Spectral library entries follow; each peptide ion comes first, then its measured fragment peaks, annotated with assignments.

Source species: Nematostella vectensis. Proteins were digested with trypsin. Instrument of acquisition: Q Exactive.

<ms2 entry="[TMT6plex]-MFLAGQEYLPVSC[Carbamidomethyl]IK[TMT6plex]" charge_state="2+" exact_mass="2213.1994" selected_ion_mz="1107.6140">
<x>136.075 169.133 176.159 188.159 230.169 333.214 361.209 376.274 480.282 489.358 508.276 559.325 593.365 621.359 649.386 707.402 736.418 749.418 766.445 849.479 877.476 903.020 931.533 932.539 944.538 1045.622 1067.598 1076.116 1141.586 1169.581 1208.685 1282.662 1348.794 1383.786 1522.812 1593.844 1594.845 2012.028 2057.072 2197.192</x>
<intensity>0.07 0.05 0.17 0.09 1.00 0.21 0.52 0.50 0.11 0.14 0.65 0.06 0.12 0.54 0.15 0.06 0.39 0.15 0.10 0.08 0.21 0.05 0.05 0.88 0.06 0.16 0.09 0.08 0.10 0.33 0.09 0.20 0.07 0.36 0.07 0.06 0.11 0.34 0.10 0.07</intensity>
<label>"Y immonium" "" "" "" "intact tag" "a1" "b1" "y1" "a2" "y2" "b2" "" "a3" "b3" "y3" "" "y4" "b5" "" "a6" "b6" "" "" "y6" "" "y7" "" "" "a8" "b8" "y8" "b9" "" "" "y11" "y12" "" "" "" ""</label>
</ms2>
Probability: 0.90

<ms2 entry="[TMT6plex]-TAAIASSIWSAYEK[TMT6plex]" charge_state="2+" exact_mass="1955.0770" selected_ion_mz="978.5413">
<x>110.071 120.080 136.075 140.046 159.091 176.159 188.159 230.169 248.180 303.222 331.216 374.260 376.274 402.253 445.296 473.290 505.315 558.380 586.374 657.409 668.378 739.416 744.440 787.420 813.462 826.447 831.473 926.548 944.559 970.041 1012.526 1067.618 1130.635 1212.641 1299.670 1370.712 1484.787 1555.835 1798.941 1799.951</x>
<intensity>0.08 0.14 0.07 0.08 0.06 0.19 0.08 1.00 0.07 0.09 0.20 0.07 0.38 0.25 0.08 0.62 0.17 0.07 0.39 0.16 0.17 0.16 0.14 0.08 0.12 0.19 0.10 0.10 0.10 0.15 0.17 0.05 0.07 0.06 0.08 0.12 0.08 0.10 0.10 0.31</intensity>
<label>"" "" "Y immonium" "" "W immonium" "" "" "intact tag" "" "a1" "b1" "a2" "y1" "b2" "a3" "b3" "y2" "a4" "b4" "b5" "y3" "y4" "b6" "" "b7-H2O" "y5" "b7" "b8-H2O" "b8" "" "y6" "" "b9" "y8" "y9" "y10" "" "" "" ""</label>
</ms2>
Probability: 0.99

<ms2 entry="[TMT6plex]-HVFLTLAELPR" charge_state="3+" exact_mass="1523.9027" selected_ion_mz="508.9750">
<x>110.071 115.086 120.080 140.081 158.091 175.118 176.159 184.117 187.143 197.127 201.086 215.138 230.169 248.179 255.144 272.170 298.231 300.238 314.168 344.195 349.728 367.227 376.274 385.253 414.250 438.300 447.789 465.319 466.295 514.295 585.332 585.368 613.362 698.412 726.446 799.462 809.483 860.567 912.543 1225.718</x>
<intensity>0.11 0.05 1.00 0.05 0.08 0.21 0.10 0.06 0.24 0.07 0.07 0.11 0.33 0.09 0.43 0.22 0.07 0.19 0.08 0.05 0.05 0.74 0.08 0.27 0.06 0.09 0.05 0.06 0.91 0.25 0.64 0.29 0.28 0.24 0.21 0.29 0.45 0.05 0.06 0.55</intensity>
<label>"H immonium" "" "F immonium" "" "y1-NH3" "y1" "" "b1^2" "internal LT-CO" "internal LT-H2O" "internal AE" "internal LT" "intact tag" "" "y2-NH3" "y2" "" "" "internal LAE" "" "" "b1" "" "y3" "b5^2" "a2" "" "" "b2" "y4" "y5" "a3" "b3" "y6" "b4" "y7" "b5-H2O" "" "y8" ""</label>
</ms2>
Probability: 0.99

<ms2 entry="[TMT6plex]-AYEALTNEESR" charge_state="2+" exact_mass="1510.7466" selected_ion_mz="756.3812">
<x>110.071 112.087 158.092 175.119 176.159 188.159 230.170 245.124 262.150 273.212 301.207 372.280 376.275 391.193 400.275 464.269 485.644 485.978 486.312 513.359 552.873 570.381 593.312 664.348 702.453 734.866 777.433 919.445 942.507 1049.490 1105.740 1122.569 1212.556 1251.610 1283.590 1297.790 1337.608 1354.624 1355.624 1494.742</x>
<intensity>0.04 0.04 0.09 0.21 0.07 0.07 0.43 0.05 0.31 0.13 0.18 0.04 0.05 0.07 0.08 0.06 0.50 1.00 0.32 0.05 0.04 0.04 0.13 0.16 0.09 0.04 0.09 0.05 0.05 0.06 0.12 0.04 0.12 0.08 0.09 0.15 0.08 0.19 0.48 0.10</intensity>
<label>"" "R-NH3 immonium" "y1-NH3" "y1" "" "" "intact tag" "y2-NH3" "y2" "a1" "b1" "" "" "y3" "" "b2" "" "" "" "" "" "" "b3" "b4" "" "" "b5" "y8" "" "" "" "" "" "" "" "" "" "" "" ""</label>
</ms2>
Probability: 0.99

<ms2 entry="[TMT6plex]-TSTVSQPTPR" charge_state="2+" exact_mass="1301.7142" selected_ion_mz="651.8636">
<x>101.071 112.087 115.086 140.081 158.092 171.112 175.118 176.159 188.159 212.138 230.169 255.144 272.170 303.221 331.216 418.248 453.243 470.270 519.295 618.363 630.622 636.855 685.360 687.385 705.394 722.420 784.425 805.458 815.442 833.452 885.474 972.506 1031.552 1073.554 1101.561 1127.572 1144.590 1145.587 1258.689 1284.706</x>
<intensity>0.06 0.08 0.06 0.06 0.06 0.06 0.12 0.12 0.08 0.07 0.41 0.48 0.17 0.10 0.15 0.06 0.08 0.11 0.17 0.21 0.07 0.05 0.10 0.06 0.17 0.07 0.06 0.09 0.16 0.38 0.08 0.23 0.13 0.18 0.18 0.09 0.22 1.00 0.72 0.28</intensity>
<label>"Q immonium" "R-NH3 immonium" "" "" "y1-NH3" "" "y1" "" "" "" "intact tag" "y2-NH3" "y2" "a1" "b1" "b2" "y4-NH3" "y4" "b3" "b4" "" "" "y6" "b5-H2O" "b5" "" "y7" "a6" "b6-H2O" "b6" "y8" "y9" "b8" "" "" "" "" "" "" ""</label>
</ms2>
Probability: 0.99

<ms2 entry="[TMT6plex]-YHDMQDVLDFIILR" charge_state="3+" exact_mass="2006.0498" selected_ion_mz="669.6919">
<x>101.071 104.053 110.071 120.081 123.117 145.049 175.118 202.107 219.079 230.170 244.092 263.102 271.175 285.180 288.202 375.133 376.186 384.259 393.233 401.286 489.270 501.220 502.296 514.369 530.291 573.332 645.318 661.438 748.364 776.357 776.463 793.385 876.424 889.548 904.416 988.618 1002.416 1019.443 1103.643 1118.511</x>
<intensity>0.10 0.09 0.10 0.08 0.08 0.03 0.17 0.12 0.04 0.07 0.07 0.05 0.05 0.04 0.05 0.04 0.09 0.04 0.10 0.07 0.04 0.05 0.19 0.08 0.31 0.09 1.00 0.25 0.07 0.19 0.25 0.08 0.04 0.22 0.15 0.07 0.17 0.58 0.08 0.03</intensity>
<label>"Q immonium" "M immonium" "H immonium" "F immonium" "" "" "y1" "" "" "intact tag" "internal QD" "internal DF" "y2-NH3" "" "y2" "internal DMQ" "internal LDF" "y3-NH3" "b1" "y3" "internal LDFI" "b6-H2O^2" "a2" "y4" "b2" "" "b3" "y5" "a4" "b4" "y6" "" "a5" "y7" "b5" "y8" "b6-NH3" "b6" "y9" "b7"</label>
</ms2>
Probability: 0.99